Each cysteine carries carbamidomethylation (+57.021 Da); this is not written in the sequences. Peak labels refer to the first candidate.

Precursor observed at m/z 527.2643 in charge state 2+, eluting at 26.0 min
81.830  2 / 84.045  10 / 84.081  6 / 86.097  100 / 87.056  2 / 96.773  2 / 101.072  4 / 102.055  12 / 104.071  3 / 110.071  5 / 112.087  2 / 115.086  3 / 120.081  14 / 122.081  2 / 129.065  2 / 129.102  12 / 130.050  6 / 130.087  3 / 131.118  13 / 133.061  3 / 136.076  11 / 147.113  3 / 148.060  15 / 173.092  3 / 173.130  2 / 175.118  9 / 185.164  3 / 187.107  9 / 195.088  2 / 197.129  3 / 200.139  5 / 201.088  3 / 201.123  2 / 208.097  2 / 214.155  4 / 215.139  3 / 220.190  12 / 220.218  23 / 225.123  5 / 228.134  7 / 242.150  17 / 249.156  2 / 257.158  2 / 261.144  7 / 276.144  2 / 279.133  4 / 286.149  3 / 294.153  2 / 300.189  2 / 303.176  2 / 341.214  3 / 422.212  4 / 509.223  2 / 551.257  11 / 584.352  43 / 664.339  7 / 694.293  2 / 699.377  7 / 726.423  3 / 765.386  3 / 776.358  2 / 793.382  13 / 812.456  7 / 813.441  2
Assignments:
- 86.097: imm. L/I
- 148.060: y1
- 793.382: b7
- 102.055: imm. E
- 551.257: b5
- 84.045: imm. E-18
- 664.339: b6
- 261.144: y2
- 130.050: y1-18
- 110.071: imm. H
- 101.072: imm. Q
- 422.212: b4
- 765.386: a7
- 195.088: b2
- 294.153: b3
- 776.358: b7-17
- 276.144: b3-18
Peptide call: HGVQELEIE, secure, 99%
Mods: none
Chemical formula: C45H72N12O17
Explained intensity: 42%
Backbone bonds with an ion: 7 of 8
Protein match: Keratin, type I cytoskeletal 9 (KRT9, P35527)
Residues: 375-383
Taxon: Homo sapiens
Cleavage: one end was not made by the enzyme

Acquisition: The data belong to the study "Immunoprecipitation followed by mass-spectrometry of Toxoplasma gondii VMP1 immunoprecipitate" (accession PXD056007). Source organism: Toxoplasma gondii RH. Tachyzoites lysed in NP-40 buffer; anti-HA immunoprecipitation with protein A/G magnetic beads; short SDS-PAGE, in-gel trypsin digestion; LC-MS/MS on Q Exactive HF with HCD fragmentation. Sample conditions: strain: RH TIR1; material: tachyzoites grown in human foreskin fibroblasts; genotype: parental (RHTIR1); treatment: no auxin (IAA); time: 48 h post-infection; extract: anti-HA immunoprecipitate. Proteins were cut into peptides with trypsin. Acquisition: HCD on Q Exactive HF.